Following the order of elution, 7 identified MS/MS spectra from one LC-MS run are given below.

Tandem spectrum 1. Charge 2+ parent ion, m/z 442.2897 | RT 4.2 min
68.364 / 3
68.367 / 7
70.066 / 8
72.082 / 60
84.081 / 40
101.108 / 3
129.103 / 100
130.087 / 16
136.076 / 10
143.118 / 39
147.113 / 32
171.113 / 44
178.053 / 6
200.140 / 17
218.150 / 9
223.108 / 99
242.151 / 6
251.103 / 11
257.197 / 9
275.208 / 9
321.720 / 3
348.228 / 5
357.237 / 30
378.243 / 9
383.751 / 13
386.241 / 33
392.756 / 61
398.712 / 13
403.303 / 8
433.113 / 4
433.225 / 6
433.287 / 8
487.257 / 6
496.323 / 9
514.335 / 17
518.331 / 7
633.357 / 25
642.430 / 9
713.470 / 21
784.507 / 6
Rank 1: VAAKKPAAK
Posterior probability: 99%
Intensity explained: 70%
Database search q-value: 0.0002
Species: Drosophila melanogaster
Peak annotations: 70.066: imm P; 72.082: imm V; 84.081: imm K-NH3; 101.108: imm K; 129.103: y(1)-H2O+; 130.087: y(1)-NH3+; 143.118: a(2)+; 147.113: y(1)+; 171.113: b(2)+; 200.140: y(2)-H2O+; 218.150: y(2)+; 242.151: b(3)+; 257.197: internal KK; 321.720: y(6)++; 357.237: y(7)++; 386.241: y(4)+; 392.756: y(8)++; 433.287: p-H2O++; 514.335: y(5)+; 642.430: y(6)+; 713.470: y(7)+; 784.507: y(8)+

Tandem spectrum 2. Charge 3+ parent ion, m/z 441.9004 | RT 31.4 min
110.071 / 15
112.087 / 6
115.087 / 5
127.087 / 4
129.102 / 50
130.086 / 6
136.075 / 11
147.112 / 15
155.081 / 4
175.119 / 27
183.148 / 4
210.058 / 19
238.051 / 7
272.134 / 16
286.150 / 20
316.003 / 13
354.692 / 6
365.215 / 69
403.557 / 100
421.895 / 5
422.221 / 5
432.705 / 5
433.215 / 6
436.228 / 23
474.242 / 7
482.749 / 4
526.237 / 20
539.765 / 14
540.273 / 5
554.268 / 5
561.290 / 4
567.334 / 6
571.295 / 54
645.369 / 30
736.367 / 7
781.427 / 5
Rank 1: DDRRPLPNNAR
Posterior probability: 99%
Intensity explained: 63%
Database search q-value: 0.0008
Species: Drosophila melanogaster
Peak annotations: 112.087: imm R-NH3; 175.119: y(1)+; 272.134: b(4)++; 286.150: y(5)++; 365.215: y(9)+++; 403.557: y(10)+++; 436.228: p-NH3+++; 474.242: y(4)+; 482.749: b(8)++; 526.237: b(4)-NH3+; 539.765: b(9)++; 554.268: y(5)-NH3+; 571.295: y(5)+; 736.367: b(6)-NH3+; 781.427: y(7)+

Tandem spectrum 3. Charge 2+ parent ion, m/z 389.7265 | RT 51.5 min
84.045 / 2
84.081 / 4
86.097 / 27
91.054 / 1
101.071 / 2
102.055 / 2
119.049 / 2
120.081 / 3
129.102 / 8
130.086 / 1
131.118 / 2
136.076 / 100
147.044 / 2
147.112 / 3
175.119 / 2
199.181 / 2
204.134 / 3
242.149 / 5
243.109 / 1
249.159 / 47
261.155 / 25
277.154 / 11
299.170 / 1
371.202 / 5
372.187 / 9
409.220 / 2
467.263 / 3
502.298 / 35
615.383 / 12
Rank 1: YLLQGGK
Posterior probability: 99%
Intensity explained: 94%
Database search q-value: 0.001
Species: Drosophila melanogaster
Peak annotations: 84.045: imm Q-NH3; 84.081: imm K-NH3; 86.097: imm L/I; 101.071: imm Q; 129.102: y(1)-H2O+; 130.086: y(1)-NH3+; 136.076: imm Y; 147.112: y(1)+; 204.134: y(2)+; 242.149: internal LQ; 243.109: internal QGG; 249.159: a(2)+; 261.155: y(3)+; 277.154: b(2)+; 299.170: internal LQG; 371.202: y(4)-H2O+; 372.187: y(4)-NH3+; 502.298: y(5)+; 615.383: y(6)+

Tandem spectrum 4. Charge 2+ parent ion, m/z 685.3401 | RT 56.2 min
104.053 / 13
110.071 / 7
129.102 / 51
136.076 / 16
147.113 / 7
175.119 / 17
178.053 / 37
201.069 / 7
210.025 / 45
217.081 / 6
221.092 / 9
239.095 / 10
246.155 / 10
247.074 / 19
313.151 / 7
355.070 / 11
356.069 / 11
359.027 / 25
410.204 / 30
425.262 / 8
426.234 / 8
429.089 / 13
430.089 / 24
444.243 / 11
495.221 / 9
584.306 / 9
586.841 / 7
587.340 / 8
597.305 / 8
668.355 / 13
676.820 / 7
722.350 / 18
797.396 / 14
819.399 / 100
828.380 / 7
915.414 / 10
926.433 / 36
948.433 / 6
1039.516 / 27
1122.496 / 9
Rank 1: DSKLEEAGDLHR
Posterior probability: 99%
Intensity explained: 25%
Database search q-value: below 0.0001
Species: Drosophila melanogaster
Peak annotations: 110.071: imm H; 175.119: y(1)+; 313.151: b(3)-H2O+; 425.262: y(3)+; 426.234: b(4)-H2O+; 444.243: b(4)+; 584.306: y(10)++; 597.305: y(5)+; 668.355: y(6)+; 676.820: p-NH3++; 797.396: y(7)+; 926.433: y(8)+; 1039.516: y(9)+

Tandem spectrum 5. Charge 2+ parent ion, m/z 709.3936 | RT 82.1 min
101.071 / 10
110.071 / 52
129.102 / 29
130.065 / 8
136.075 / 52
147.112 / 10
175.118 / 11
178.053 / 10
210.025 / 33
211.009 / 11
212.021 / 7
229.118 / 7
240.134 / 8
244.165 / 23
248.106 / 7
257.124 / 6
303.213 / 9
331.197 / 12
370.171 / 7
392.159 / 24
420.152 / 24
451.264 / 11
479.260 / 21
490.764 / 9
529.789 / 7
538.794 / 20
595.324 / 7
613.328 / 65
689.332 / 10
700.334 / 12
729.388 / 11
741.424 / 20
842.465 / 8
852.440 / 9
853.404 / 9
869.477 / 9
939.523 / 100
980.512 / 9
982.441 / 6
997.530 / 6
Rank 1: DLLHPLPAEEKR
Posterior probability: 99%
Intensity explained: 45%
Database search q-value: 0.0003
Species: Drosophila melanogaster
Peak annotations: 110.071: imm H; 175.118: y(1)+; 229.118: b(2)+; 303.213: y(2)+; 451.264: a(4)+; 479.260: b(4)+; 529.789: y(9)-H2O++; 538.794: y(9)++; 613.328: b(11)-H2O++; 729.388: y(6)+; 842.465: y(7)+; 939.523: y(8)+

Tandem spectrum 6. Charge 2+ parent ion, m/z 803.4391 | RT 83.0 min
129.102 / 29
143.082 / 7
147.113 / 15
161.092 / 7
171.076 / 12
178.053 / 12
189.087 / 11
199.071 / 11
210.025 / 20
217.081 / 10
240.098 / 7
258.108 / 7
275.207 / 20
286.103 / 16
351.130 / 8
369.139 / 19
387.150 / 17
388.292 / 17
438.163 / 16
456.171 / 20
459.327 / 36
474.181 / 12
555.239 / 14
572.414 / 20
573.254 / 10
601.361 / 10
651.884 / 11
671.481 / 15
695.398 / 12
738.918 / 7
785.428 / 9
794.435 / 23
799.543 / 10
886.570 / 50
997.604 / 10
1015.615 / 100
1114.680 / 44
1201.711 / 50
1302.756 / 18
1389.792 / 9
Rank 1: ESSTSVESQVIALKK
Posterior probability: 99%
Intensity explained: 79%
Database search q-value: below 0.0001
Species: Drosophila melanogaster
Peak annotations: 129.102: y(1)-H2O+; 147.113: y(1)+; 189.087: a(2)+; 199.071: b(2)-H2O+; 217.081: b(2)+; 275.207: y(2)+; 286.103: b(3)-H2O+; 387.150: b(4)-H2O+; 388.292: y(3)+; 459.327: y(4)+; 474.181: b(5)-H2O+; 572.414: y(5)+; 573.254: b(6)-H2O+; 601.361: y(11)++; 651.884: y(12)++; 671.481: y(6)+; 695.398: y(13)++; 738.918: y(14)++; 794.435: p-H2O++; 799.543: y(7)+; 886.570: y(8)+; 997.604: y(9)-H2O+; 1015.615: y(9)+; 1114.680: y(10)+; 1201.711: y(11)+; 1302.756: y(12)+; 1389.792: y(13)+

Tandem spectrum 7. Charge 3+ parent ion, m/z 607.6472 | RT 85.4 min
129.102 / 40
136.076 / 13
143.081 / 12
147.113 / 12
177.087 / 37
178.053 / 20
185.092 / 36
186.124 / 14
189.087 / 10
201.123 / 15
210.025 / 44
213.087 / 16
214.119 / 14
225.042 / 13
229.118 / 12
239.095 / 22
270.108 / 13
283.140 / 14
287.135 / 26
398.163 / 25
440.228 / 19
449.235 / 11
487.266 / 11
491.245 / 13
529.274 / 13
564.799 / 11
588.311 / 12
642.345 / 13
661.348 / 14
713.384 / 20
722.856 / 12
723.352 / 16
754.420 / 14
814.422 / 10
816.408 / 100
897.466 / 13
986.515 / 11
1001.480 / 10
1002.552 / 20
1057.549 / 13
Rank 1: LKEEAAATTAAAAAATTTSA
Posterior probability: 90%
Intensity explained: 20%
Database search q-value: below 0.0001
Peak annotations: 177.087: y(2)+; 449.235: b(9)-H2O++; 529.274: b(11)++; 564.799: b(12)++; 642.345: b(6)+; 713.384: b(7)+; 814.422: b(8)+; 897.466: b(9)-H2O+; 986.515: b(10)+; 1057.549: b(11)+

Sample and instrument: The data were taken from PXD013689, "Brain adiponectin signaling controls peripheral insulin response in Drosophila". Taxonomy: Drosophila melanogaster. Conditions of this sample: material: whole larvae lysate; extract: anti-Myc immunoprecipitation. Digest: trypsin. The instrument used was Q Exactive.